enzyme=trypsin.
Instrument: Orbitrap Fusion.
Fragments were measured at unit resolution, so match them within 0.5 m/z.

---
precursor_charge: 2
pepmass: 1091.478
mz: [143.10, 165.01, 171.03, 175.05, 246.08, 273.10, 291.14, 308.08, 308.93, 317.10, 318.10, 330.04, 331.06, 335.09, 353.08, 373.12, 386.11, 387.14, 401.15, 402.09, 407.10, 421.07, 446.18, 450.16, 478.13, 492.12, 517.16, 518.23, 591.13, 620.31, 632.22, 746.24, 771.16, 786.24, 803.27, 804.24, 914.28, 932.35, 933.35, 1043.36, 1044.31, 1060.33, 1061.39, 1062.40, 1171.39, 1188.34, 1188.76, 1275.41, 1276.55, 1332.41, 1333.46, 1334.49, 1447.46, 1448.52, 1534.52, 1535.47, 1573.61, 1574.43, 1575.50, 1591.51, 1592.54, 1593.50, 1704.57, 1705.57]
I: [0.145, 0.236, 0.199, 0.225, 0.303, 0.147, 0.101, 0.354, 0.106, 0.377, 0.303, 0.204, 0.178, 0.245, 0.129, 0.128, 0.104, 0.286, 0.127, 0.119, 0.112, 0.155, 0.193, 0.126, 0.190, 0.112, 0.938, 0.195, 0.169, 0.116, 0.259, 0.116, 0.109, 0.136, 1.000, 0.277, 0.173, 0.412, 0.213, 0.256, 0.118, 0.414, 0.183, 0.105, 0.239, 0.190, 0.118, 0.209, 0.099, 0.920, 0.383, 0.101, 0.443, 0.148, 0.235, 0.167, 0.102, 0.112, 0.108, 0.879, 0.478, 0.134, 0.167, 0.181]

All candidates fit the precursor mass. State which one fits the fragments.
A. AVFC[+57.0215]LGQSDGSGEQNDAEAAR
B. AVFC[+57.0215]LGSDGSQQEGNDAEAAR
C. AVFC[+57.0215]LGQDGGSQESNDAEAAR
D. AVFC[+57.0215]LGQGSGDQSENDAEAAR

Candidate B. Matching the b and y ions to the spectrum gives 16 for A, 21 for B, 15 for C and 15 for D.

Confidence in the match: firm, 99%
Peak labels:
803.27  y8
517.16  y5
1332.41  y13
1591.51  y16
1592.54  y16 13C
1447.46  y14
1060.33  y10
932.35  y9
1333.46  y13 13C
317.10  y3
246.08  y2
804.24  y8 13C
632.22  y6
1043.36  y10-NH3
1171.39  y11-NH3
1534.52  y15
175.05  y1
933.35  y9 13C
1275.41  y12
171.03  b2
518.23  y5 13C
446.18  y4
1188.34  y11
478.13  b4
1061.39  y10 13C
1705.57  y17 13C
914.28  y9-H2O
591.13  b5
1704.57  y17
1535.47  y15 13C
1448.52  y14 13C
143.10  a2
786.24  y8-NH3
450.16  a4
1044.31  y10-NH3 13C
620.31  a6
746.24  y7
1573.61  y16-H2O
1276.55  y12 13C